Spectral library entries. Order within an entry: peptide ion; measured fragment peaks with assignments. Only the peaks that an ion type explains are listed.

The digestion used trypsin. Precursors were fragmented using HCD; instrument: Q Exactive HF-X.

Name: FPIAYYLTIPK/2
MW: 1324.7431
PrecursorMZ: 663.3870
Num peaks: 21
120.083 52 imm. F
129.104 12 y1-H2O
130.089 10 y1-NH3
136.077 28 imm. Y
147.115 19 y1
183.152 40 int(PI-CO)
185.131 13 int(IA)
211.147 25 int(PI)
217.137 42 a2
226.158 17 y2-H2O
244.169 100 y2
245.132 42 b2
282.185 22 int(PIA)
357.256 13 y3
358.217 13 b3
429.256 13 b4
589.851 24 y10^2
897.521 19 y7
951.511 12 b8-H2O
968.558 45 y8
1081.643 24 y9
Probability correct: 99%

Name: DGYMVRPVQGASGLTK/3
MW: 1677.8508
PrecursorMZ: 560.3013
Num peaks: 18
104.055 5 imm. M
129.104 10 y1-H2O
130.088 6 y1-NH3
136.078 100 imm. Y
145.063 6 a2
147.115 13 y1
173.058 5 b2
186.090 18 int(QG)
248.164 12 y2
336.123 17 b3
387.223 4 int(MVR)
505.307 5 y5
557.335 15 y11^2
606.864 41 y12^2
633.364 11 y7
663.879 4 y13-NH3^2
672.386 65 y13^2
753.920 9 y14^2
Probability correct: 99%